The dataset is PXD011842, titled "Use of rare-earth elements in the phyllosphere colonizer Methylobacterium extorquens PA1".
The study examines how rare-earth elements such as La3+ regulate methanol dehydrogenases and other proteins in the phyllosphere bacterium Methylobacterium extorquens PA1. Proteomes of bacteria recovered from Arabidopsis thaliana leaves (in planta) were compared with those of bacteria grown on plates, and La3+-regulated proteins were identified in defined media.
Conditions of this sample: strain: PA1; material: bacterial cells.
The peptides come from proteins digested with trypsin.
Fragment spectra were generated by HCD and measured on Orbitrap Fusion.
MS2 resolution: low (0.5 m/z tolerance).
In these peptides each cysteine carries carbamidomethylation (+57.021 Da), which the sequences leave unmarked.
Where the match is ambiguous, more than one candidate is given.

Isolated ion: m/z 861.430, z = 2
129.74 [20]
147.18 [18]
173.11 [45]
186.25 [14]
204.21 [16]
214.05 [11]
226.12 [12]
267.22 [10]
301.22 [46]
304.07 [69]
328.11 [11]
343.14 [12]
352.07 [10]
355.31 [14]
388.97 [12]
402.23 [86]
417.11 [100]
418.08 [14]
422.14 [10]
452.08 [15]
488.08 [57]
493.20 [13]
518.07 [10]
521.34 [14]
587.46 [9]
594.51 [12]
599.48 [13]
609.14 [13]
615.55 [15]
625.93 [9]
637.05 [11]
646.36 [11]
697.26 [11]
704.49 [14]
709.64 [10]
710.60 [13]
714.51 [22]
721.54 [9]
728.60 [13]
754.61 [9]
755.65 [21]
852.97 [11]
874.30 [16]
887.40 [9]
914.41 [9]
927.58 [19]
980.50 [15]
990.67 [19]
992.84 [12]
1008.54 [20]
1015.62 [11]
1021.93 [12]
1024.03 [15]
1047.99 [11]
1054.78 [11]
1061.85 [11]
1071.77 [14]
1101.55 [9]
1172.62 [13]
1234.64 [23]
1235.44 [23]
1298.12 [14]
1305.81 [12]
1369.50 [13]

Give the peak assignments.
b(3) 417.11
y(4) 402.23
b(2) 304.07
b(4) 488.08
y(3) 301.22
b(1) 173.11
y(13) 1234.64
y(8) 714.51
b(9) 1008.54
y(10) 927.58
y(1) 147.18
y(2) 204.21
a(9) 980.50
y(12) 1071.77
b(3)+i 418.08
y(2)-H2O 186.25
y(14) 1305.81

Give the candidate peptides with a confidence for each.
[Carbamyl]-EMIAYGSNVVGGVTPGK [very likely]

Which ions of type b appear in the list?
b1, b2, b3, b4 and b9.

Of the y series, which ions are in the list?
y1, y2, y3, y4, y8, y10, y12, y13 and y14.

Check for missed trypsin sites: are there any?
None.

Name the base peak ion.
m/z 417.11 is assigned as b(3), that is, the first 3 residues (EMI), charge 1+.